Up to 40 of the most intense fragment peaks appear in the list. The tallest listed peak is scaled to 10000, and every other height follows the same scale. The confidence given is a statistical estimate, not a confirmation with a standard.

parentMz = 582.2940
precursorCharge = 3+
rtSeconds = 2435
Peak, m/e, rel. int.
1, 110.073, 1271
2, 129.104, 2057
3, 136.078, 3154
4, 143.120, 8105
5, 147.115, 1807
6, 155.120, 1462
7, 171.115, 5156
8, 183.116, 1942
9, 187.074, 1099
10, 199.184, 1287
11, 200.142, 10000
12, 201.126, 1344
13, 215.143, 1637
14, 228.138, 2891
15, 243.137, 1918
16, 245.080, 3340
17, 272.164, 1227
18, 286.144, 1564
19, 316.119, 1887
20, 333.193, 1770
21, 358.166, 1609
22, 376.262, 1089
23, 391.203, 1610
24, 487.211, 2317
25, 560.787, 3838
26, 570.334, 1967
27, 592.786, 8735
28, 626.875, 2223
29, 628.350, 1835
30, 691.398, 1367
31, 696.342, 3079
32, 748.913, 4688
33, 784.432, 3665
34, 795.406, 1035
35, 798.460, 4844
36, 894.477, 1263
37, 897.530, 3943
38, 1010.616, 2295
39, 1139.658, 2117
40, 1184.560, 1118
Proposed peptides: {"NLYGLPENM[Oxidation]NHITGR": "90%"}
Formula: C74H117N23O24S | Calculated mass: 1743.8363 Da | Intensity explained: 33% | Bonds covered: 4 of 14 | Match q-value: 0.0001 | Protein's organism: Brochothrix thermosphacta | Observed mass: 1743.860 Da
Peak labels: 333.193 [y3], 1184.560 [y10], 592.786 [y10^2+], 228.138 [b2], 391.203 [b3], 560.787 [y10-CH4SO^2+], 200.142 [a2], 272.164 [int ITG], 110.073 [immonium H], 136.078 [immonium Y]

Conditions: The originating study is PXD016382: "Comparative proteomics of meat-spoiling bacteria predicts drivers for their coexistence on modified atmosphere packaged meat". Sample details: material: bacterial cells; medium: meat simulation medium; time: exponential growth phase. Proteolytic enzyme: trypsin. Instrument: Q Exactive HF-X; fragmentation: HCD.